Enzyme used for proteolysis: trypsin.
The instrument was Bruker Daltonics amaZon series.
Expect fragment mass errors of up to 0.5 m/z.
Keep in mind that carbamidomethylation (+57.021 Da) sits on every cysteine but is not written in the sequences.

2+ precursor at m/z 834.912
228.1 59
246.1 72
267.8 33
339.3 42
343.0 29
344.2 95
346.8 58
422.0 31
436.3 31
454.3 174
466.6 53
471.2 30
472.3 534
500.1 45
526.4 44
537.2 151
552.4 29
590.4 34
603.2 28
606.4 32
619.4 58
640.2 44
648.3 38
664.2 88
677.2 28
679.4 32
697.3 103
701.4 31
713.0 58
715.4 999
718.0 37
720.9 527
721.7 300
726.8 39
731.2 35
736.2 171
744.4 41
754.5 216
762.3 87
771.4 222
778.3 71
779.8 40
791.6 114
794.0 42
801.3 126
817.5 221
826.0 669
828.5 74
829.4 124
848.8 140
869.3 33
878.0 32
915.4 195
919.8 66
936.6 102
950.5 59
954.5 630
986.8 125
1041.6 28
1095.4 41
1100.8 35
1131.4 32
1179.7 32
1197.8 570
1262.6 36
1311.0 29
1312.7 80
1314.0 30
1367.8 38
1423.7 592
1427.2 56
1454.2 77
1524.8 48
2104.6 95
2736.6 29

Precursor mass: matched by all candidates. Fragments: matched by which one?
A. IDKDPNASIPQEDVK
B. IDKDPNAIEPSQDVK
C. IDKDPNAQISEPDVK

IDKDPNASIPQEDVK, labeled A. The b and y ions that match come to 18 for A, 13 for B and 13 for C.

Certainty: high, 99%
Annotated peaks: 715.4 (y6+); 826.0 (precursor-H2O++); 954.5 (b9+); 1423.7 (b13+); 1197.8 (y11+); 472.3 (b4+); 720.9 (y13++); 754.5 (b7+); 915.4 (y8+); 454.3 (b4-H2O+); 986.8 (y9+); 697.3 (y6-H2O+); 936.6 (b9-H2O+); 344.2 (y3-NH3+); 762.3 (b14++); 1312.7 (y12+); 828.5 (y7+); 778.3 (y14++); 526.4 (b10++); 339.3 (b3-H2O+); 552.4 (b5-NH3+)